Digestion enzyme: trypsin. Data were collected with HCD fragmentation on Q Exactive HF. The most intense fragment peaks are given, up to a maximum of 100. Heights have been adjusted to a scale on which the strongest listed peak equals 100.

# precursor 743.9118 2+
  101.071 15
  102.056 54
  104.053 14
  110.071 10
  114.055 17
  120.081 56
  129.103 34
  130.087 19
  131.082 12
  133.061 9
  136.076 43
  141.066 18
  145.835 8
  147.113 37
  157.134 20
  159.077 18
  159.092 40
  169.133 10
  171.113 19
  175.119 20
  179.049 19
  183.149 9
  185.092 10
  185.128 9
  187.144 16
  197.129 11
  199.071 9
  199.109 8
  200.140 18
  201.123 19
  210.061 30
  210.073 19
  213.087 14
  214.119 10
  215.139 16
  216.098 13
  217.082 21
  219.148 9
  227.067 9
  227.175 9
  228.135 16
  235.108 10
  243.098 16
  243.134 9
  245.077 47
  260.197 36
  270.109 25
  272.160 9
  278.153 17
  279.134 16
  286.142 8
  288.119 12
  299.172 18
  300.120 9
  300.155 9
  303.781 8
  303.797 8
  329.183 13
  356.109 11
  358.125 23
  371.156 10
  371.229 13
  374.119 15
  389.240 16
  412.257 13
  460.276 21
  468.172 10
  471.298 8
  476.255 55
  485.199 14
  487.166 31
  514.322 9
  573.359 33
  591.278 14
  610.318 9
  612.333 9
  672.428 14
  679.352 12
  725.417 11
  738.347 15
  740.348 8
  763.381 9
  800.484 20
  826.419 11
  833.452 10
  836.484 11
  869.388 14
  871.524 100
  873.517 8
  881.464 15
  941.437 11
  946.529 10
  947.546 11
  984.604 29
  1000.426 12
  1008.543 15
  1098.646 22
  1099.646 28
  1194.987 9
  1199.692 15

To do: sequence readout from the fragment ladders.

Neutral precursor mass: 1485.809 Da, from m/z 743.9118 at charge 2+.

Series: y; read from: C-terminus; start: water plus a proton (19.018):
y1 147.113: +128.095 = K
y2 260.197: +113.084 = L/I
y3 389.240: +129.043 = E
y4 460.276: +71.036 = A
y5 573.359: +113.083 = L/I
y6 672.428: +99.069 = V
y7 800.484: +128.056 = Q
y8 871.524: +71.040 = A
y9 984.604: +113.080 = L/I
y10 1098.646: +114.042 = N
y11 1199.692: +101.046 = T
From: last y ion; to: whole peptide (MH+); difference: 287.12 = possibly M + R, or T + W (order not shown)

b series from the N-terminal end, starting value H+ (1.007):
b2 159.077: +158.070 = possibly A + S, or G + T (order not shown)
b3 288.119: +129.042 = E

Together the steps give [158.070 Da]ETNLAQVLAELK, with each open stretch written as its mass. Any L could be I.

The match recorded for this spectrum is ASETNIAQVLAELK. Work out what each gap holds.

158.070: AS, 158.069 by calculation
Whole peptide: calculated 1485.804 Da, measured 1485.809.

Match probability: 0.99
Ions assigned:
101.07 immonium Q
102.06 immonium E
129.10 y1-H2O
130.09 y1-NH3
131.08 a2
141.07 b2-H2O
147.11 y1
159.08 b2
260.20 y2
270.11 b3-H2O
288.12 b3
299.17 internal-NIA
329.18 internal-TNI
371.16 b4-H2O
371.23 y3-H2O
389.24 y3
412.26 internal-IAQV
460.28 y4
485.20 b5-H2O
573.36 y5
672.43 y6
800.48 y7
871.52 y8
984.60 y9
1098.65 y10
1099.65 y10 iso1
1199.69 y11